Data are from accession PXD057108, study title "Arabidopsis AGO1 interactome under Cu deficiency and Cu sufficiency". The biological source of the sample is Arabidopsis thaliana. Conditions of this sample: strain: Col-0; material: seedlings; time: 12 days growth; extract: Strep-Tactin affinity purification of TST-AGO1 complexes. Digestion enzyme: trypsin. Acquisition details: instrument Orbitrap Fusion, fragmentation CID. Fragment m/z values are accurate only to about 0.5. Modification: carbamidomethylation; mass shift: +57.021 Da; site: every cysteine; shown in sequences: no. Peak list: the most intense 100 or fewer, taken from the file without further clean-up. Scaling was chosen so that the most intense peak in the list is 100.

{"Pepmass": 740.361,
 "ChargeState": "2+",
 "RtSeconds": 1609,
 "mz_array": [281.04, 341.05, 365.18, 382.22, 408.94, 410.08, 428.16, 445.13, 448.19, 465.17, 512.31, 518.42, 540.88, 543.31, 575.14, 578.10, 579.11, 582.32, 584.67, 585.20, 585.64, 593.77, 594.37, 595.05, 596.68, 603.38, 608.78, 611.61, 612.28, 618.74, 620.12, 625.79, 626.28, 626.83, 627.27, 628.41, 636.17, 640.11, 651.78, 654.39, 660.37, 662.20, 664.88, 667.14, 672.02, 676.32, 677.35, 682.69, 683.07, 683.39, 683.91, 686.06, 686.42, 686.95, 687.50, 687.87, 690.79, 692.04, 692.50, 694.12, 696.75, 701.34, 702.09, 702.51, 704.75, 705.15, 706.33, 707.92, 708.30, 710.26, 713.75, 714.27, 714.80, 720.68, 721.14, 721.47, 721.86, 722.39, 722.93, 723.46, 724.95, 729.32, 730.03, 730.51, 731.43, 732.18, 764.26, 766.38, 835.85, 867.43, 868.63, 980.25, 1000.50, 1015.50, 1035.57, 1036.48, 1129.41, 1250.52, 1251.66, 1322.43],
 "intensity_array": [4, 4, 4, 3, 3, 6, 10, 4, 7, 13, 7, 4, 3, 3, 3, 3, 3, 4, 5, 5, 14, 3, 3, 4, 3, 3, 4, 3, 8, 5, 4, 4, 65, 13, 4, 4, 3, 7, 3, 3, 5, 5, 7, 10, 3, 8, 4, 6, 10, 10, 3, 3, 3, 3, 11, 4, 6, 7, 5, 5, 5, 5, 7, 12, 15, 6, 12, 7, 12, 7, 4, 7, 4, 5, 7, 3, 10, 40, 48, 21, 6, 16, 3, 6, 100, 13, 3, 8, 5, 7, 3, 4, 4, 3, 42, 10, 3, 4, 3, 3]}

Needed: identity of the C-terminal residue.
K, lysine.

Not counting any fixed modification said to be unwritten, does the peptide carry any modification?
Yes, the following: oxidation on M12.

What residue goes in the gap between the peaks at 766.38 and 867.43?
The two peaks differ by 101.05; this matches threonine (T), residue mass 101.05.

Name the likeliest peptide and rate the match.
- QTNTPATSTINM(+15.99)GK, probability 99%

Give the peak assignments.
428.16 → b4-NH3
445.13 → b4
448.19 → y4-NH3
465.17 → y4
585.20 → a6
626.28 → y12 2+
714.27 → b7
731.43 → precursor-H2O 2+
766.38 → y7
867.43 → y8
1015.50 → b10
1035.57 → y10
1036.48 → y10 M+1
1129.41 → b11
1250.52 → y12
1251.66 → y12 M+1

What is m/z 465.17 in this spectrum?
Peak at m/z 465.17, assigned y4: the last 4 residues (NMGK), charge 1+.

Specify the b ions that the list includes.
b4, b7, b10 and b11.

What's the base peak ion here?
The peak at m/z 731.43 is the ion precursor-H2O 2+, which here means the whole peptide after loss of water.